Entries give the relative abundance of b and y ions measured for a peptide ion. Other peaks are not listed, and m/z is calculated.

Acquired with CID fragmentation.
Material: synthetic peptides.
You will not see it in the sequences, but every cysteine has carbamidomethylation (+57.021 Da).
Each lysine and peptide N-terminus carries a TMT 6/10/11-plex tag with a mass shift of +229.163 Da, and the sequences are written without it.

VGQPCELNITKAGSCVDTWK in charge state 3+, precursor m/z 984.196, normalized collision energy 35
329.24 7 b(1)
376.28 33 y(1)
386.26 7 b(2)
514.32 20 b(3)
562.36 7 y(2)
663.40 53 y(3)
771.40 7 b(5)
778.43 17 y(4)
805.44 10 y(10)²⁺
849.98 27 b(11)²⁺
855.97 20 y(11)²⁺
877.50 20 y(5)
885.50 33 b(12)²⁺
900.44 17 b(6)
912.51 13 y(12)²⁺
914.01 17 b(13)²⁺
957.53 67 b(14)²⁺
969.53 33 y(13)²⁺
1013.53 7 b(7)
1026.07 13 y(14)²⁺
1037.53 13 y(6)
1087.08 17 b(16)²⁺
1124.56 10 y(7)
1127.57 10 b(8)
1144.59 100 b(17)²⁺
1170.61 3 y(16)²⁺
1181.58 20 y(8)
1195.12 10 b(18)²⁺
1219.13 77 y(17)²⁺
1240.66 10 b(9)
1252.62 20 y(9)
1283.16 7 y(18)²⁺
1288.16 10 b(19)²⁺
1311.67 47 y(19)²⁺
1341.70 7 b(10)

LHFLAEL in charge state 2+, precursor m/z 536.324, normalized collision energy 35
261.14 2 y(2)
332.18 3 y(3)
343.25 1 b(1)
370.74 18 b(4)²⁺
406.26 34 b(5)²⁺
445.27 1 y(4)
470.78 100 b(6)²⁺
480.31 14 b(2)
592.33 1 y(5)
627.38 8 b(3)
740.47 16 b(4)
811.50 13 b(5)
940.55 1 b(6)

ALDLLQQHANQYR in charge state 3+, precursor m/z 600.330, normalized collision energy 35
175.12 2 y(1)
301.21 3 b(1)
338.18 7 y(2)
394.69 31 y(6)²⁺
414.29 5 b(2)
458.72 3 y(7)²⁺
466.24 9 y(3)
522.75 8 y(8)²⁺
529.32 100 b(3)
574.83 30 b(8)²⁺
579.29 18 y(9)²⁺
580.28 66 y(4)
610.35 8 b(9)²⁺
635.84 98 y(10)²⁺
642.40 77 b(4)
651.32 84 y(5)
667.37 5 b(10)²⁺
693.35 1 y(11)²⁺
731.40 22 b(11)²⁺
749.89 5 y(12)²⁺
755.49 57 b(5)
788.38 64 y(6)
812.94 18 b(12)²⁺
883.55 27 b(6)
916.44 32 y(7)
1011.60 29 b(7)
1044.50 10 y(8)
1157.58 1 y(9)

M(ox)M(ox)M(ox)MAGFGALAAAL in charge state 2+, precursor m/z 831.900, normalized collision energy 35
345.21 25 y(4)
458.30 25 y(5)
671.28 25 b(3)
733.42 75 y(8)
790.45 75 y(9)
802.32 100 b(4)
861.48 25 y(10)
873.35 50 b(5)
930.38 50 b(6)
1077.44 25 b(7)
1205.50 50 b(9)
1318.59 50 b(10)

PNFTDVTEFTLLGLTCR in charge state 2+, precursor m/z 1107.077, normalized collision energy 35
436.20 4 y(3)
441.27 8 b(2)
549.28 3 y(4)
588.33 13 b(3)
605.32 1 y(10)²⁺
606.30 12 y(5)
689.38 9 b(4)
705.38 3 y(12)²⁺
719.39 11 y(6)
762.89 2 y(13)²⁺
804.41 100 b(5)
813.41 3 y(14)²⁺
832.47 8 y(7)
886.95 5 y(15)²⁺
903.48 30 b(6)
933.52 12 y(8)
943.97 4 y(16)²⁺
1004.53 15 b(7)
1080.59 30 y(9)
1133.57 19 b(8)
1209.63 12 y(10)
1280.64 14 b(9)
1310.68 27 y(11)
1381.68 9 b(10)
1409.75 79 y(12)
1494.77 9 b(11)
1524.77 20 y(13)
1607.85 14 b(12)
1625.82 18 y(14)
1664.87 4 b(13)
1772.89 8 y(15)
1777.96 3 b(14)
1886.93 3 y(16)

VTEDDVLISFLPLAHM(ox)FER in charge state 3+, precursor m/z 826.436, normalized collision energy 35
368.17 2 y(5)²⁺
403.68 2 y(6)²⁺
430.29 1 b(2)
451.23 2 y(3)
508.75 22 y(8)²⁺
559.33 2 b(3)
565.29 8 y(9)²⁺
598.27 6 y(4)
638.83 3 y(10)²⁺
674.36 5 b(4)
682.34 8 y(11)²⁺
735.32 15 y(5)
738.89 3 y(12)²⁺
789.38 15 b(5)
795.43 5 y(13)²⁺
806.36 20 y(6)
844.96 2 y(14)²⁺
888.45 48 b(6)
902.48 2 y(15)²⁺
919.45 5 y(7)
940.52 6 b(15)²⁺
1001.54 36 b(7)
1014.04 3 b(16)²⁺
1016.50 100 y(8)
1075.04 3 y(18)²⁺
1087.57 2 b(17)²⁺
1114.62 10 b(8)
1129.58 12 y(9)
1152.10 11 b(18)²⁺
1201.65 5 b(9)
1276.65 5 y(10)
1348.72 3 b(10)
1363.68 7 y(11)
1461.80 11 b(11)
1476.77 1 y(12)

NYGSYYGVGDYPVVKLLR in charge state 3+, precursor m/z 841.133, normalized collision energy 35
288.20 1 y(2)
344.21 3 b(1)
401.29 2 y(3)
429.31 2 y(5)²⁺
507.28 2 b(2)
527.37 16 y(7)²⁺
564.30 3 b(3)
608.90 100 y(8)²⁺
651.33 8 b(4)
666.42 3 y(9)²⁺
694.93 4 y(10)²⁺
744.46 4 y(11)²⁺
758.54 7 y(4)
772.97 6 y(12)²⁺
814.39 28 b(5)
854.50 4 y(13)²⁺
857.61 4 y(5)
936.04 6 y(14)²⁺
956.68 2 y(6)
977.46 7 b(6)
979.55 2 y(15)²⁺
1008.06 8 y(16)²⁺
1034.48 8 b(7)
1053.73 14 y(7)
1061.06 6 b(15)²⁺
1089.59 13 y(17)²⁺
1117.60 6 b(16)²⁺
1133.55 7 b(8)
1174.14 14 b(17)²⁺
1190.57 2 b(9)
1216.80 4 y(8)
1305.59 37 b(10)
1331.82 4 y(9)
1388.85 4 y(10)
1468.66 3 b(11)

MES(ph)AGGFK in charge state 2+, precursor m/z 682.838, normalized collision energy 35
361.21 19 b(1)
376.28 74 y(1)
438.21 3 y(6)²⁺
490.25 59 b(2)
502.74 5 y(7)²⁺
523.34 41 y(2)
580.37 29 y(3)
637.39 66 y(4)
657.25 20 b(3)
708.42 100 y(5)
728.29 4 b(4)
785.31 16 b(5)
842.33 17 b(6)
875.42 49 y(6)
989.40 27 b(7)
1004.47 3 y(7)

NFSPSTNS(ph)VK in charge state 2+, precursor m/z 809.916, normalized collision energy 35
344.21 22 b(1)
376.28 61 y(1)
429.22 4 y(5)²⁺
472.74 3 y(6)²⁺
475.34 87 y(2)
491.28 38 b(2)
564.78 1 y(8)²⁺
578.31 100 b(3)
638.31 19 y(9)²⁺
642.34 7 y(3)
675.37 18 b(4)
756.39 23 y(4)
857.43 6 y(5)
863.45 11 b(6)
944.47 39 y(6)
977.49 18 b(7)
1041.52 48 y(7)
1128.55 25 y(8)
1144.49 4 b(8)
1243.56 4 b(9)
1275.62 10 y(9)